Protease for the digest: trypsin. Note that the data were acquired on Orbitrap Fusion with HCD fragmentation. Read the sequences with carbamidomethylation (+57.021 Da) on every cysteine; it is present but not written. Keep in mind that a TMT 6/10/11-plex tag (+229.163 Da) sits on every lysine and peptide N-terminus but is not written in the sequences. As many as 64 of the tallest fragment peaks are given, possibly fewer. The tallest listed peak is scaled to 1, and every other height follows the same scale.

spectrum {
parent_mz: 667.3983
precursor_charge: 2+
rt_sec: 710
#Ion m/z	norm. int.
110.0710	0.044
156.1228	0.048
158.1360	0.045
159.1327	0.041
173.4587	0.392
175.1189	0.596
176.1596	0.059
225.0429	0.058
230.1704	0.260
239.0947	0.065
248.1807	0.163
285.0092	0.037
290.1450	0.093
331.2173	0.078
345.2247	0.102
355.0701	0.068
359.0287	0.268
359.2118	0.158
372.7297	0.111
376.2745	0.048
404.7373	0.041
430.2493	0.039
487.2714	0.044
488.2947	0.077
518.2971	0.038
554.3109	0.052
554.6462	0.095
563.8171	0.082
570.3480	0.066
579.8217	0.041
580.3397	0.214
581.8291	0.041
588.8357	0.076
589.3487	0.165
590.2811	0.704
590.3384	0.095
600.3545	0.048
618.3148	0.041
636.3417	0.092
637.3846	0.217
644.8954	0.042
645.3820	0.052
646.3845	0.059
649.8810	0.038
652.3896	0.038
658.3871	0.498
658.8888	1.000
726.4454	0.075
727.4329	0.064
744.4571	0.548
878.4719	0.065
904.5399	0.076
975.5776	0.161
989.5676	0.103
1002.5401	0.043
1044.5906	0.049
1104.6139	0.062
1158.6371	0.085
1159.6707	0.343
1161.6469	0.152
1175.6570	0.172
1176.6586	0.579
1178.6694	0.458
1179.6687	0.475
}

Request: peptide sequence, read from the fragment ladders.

Precursor neutral mass is 1332.782 Da (m/z 667.3983, charge state 2+).

Start at 19.018 (water plus a proton) and follow the y series from the C-terminus:
y1 175.1189: +156.1011 = R
y2 290.1450: +115.0261 = D
y? 904.5399: +614.3949 = a stretch of undetermined residues
y? 975.5776: +71.0377 = A
Whole peptide (MH+) minus the last y ion: 358.21 = E with the terminal +229.16

From the N-terminus, the b series, with one proton (1.007) as its origin:
b1 359.2118: +358.2045 = E with the terminal +229.16
b2 430.2493: +71.0375 = A
b3 487.2714: +57.0221 = G
b4 600.3545: +113.0831 = L/I
b? 1159.6707: +559.3162 = a stretch of undetermined residues
(MH+ - H2O) less the final b ion: 156.11 = R

Given the precursor mass, the b ion at 600.3545 and the y ion at 290.1450 break bonds that are 444.30 apart: tentatively K(+229.16) + S, order unknown

Combined: EAGL[gap 444.30]DR. These steps give only the mass of each gap. Each L may be isoleucine.

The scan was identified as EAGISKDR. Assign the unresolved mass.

444.30 = SK[TMT6plex] (calculated 444.290)
Its calculated mass is 1332.777 Da, and the precursor gives 1332.782.

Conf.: very high, 98%
Annotated peaks:
y1 175.1189
whole tag 230.1704
y2 290.1450
a1 331.2173
b1 359.2118
b2 430.2493
b3 487.2714
y7^2 488.2947
b7^2 580.3397
b4 600.3545
prec-H2O^2 658.3871
y6 904.5399
y7 975.5776
b7 1159.6707